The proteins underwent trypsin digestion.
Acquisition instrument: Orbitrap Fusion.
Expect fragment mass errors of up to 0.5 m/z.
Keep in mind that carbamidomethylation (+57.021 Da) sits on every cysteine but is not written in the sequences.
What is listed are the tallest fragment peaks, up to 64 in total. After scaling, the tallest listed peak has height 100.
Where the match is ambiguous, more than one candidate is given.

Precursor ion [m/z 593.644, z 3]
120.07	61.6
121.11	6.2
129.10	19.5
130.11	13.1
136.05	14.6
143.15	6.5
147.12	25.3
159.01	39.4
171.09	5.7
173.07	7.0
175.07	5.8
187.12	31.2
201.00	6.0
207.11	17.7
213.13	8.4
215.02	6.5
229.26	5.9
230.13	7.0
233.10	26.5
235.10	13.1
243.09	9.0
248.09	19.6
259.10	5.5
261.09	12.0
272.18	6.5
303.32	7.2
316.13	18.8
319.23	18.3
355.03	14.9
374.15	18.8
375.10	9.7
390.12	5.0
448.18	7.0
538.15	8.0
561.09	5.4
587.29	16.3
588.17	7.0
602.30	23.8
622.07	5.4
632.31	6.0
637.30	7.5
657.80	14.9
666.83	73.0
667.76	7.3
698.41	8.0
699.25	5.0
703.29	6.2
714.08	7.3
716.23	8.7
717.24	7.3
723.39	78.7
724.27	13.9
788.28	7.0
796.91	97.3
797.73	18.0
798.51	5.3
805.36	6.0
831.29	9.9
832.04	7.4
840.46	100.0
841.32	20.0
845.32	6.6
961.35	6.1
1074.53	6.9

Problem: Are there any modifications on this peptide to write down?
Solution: No reportable modification.

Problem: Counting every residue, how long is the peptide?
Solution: Number of residues: 15.

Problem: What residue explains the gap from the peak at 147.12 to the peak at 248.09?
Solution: The match is threonine (T): gap 100.97, residue mass 101.05.

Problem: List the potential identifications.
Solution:
1) VSFIEELDRELEATK: confident, 99%

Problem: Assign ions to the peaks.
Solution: 120.07 [imm F]; 129.10 [y1-H2O]; 147.12 [y1]; 159.01 [a2]; 187.12 [b2]; 230.13 [y2-H2O]; 248.09 [y2]; 316.13 [b3-H2O]; 319.23 [y3]; 448.18 [y4]; 538.15 [y9++]; 602.30 [y10++]; 666.83 [y11++ or b11++]; 723.39 [y12++]; 796.91 [y13++]; 840.46 [y14++]; 961.35 [y8]; 1074.53 [y9]

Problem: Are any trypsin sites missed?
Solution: Cleavage did not occur after R9; the total is 1.